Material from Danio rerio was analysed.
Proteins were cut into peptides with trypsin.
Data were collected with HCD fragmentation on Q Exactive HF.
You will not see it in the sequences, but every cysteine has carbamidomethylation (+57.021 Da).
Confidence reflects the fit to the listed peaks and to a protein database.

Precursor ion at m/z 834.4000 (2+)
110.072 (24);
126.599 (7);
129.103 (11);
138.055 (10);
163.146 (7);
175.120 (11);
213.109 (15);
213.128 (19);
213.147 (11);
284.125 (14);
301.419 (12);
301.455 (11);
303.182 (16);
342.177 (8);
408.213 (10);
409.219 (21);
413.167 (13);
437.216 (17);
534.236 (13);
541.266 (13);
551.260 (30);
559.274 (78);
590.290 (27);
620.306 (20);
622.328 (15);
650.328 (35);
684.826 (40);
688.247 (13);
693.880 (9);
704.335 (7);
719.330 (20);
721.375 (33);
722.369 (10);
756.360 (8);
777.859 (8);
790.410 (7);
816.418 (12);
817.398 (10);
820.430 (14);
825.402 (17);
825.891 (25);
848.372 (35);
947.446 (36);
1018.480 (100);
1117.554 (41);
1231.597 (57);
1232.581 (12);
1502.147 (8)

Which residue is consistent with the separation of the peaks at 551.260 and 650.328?
The spacing comes out at 99.068. That corresponds to valine (V), residue mass 99.068.

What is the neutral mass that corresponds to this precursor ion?
The value is 1666.785 Da, the product of (m/z − 1.00728) and 2.

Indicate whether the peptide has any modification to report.
No, there is none to report.

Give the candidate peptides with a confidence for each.
LGEHNVAVEEGTEQR
Reliability: confident, 99%

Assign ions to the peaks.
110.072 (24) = immonium H;
126.599 (7) = unassigned;
129.103 (11) = unassigned;
138.055 (10) = unassigned;
163.146 (7) = unassigned;
175.120 (11) = y1;
213.109 (15) = unassigned;
213.128 (19) = unassigned;
213.147 (11) = unassigned;
284.125 (14) = unassigned;
301.419 (12) = unassigned;
301.455 (11) = unassigned;
303.182 (16) = y2;
342.177 (8) = unassigned;
408.213 (10) = unassigned;
409.219 (21) = a4;
413.167 (13) = unassigned;
437.216 (17) = b4;
534.236 (13) = b5-NH3;
541.266 (13) = unassigned;
551.260 (30) = b5;
559.274 (78) = y10 2+;
590.290 (27) = y5;
620.306 (20) = unassigned;
622.328 (15) = unassigned;
650.328 (35) = b6;
684.826 (40) = y12 2+;
688.247 (13) = unassigned;
693.880 (9) = unassigned;
704.335 (7) = b7-NH3;
719.330 (20) = y6;
721.375 (33) = b7;
722.369 (10) = unassigned;
756.360 (8) = unassigned;
777.859 (8) = y14 2+;
790.410 (7) = unassigned;
816.418 (12) = unassigned;
817.398 (10) = unassigned;
820.430 (14) = b8;
825.402 (17) = precursor-H2O 2+;
825.891 (25) = precursor-NH3 2+;
848.372 (35) = y7;
947.446 (36) = y8;
1018.480 (100) = y9;
1117.554 (41) = y10;
1231.597 (57) = y11;
1232.581 (12) = unassigned;
1502.147 (8) = unassigned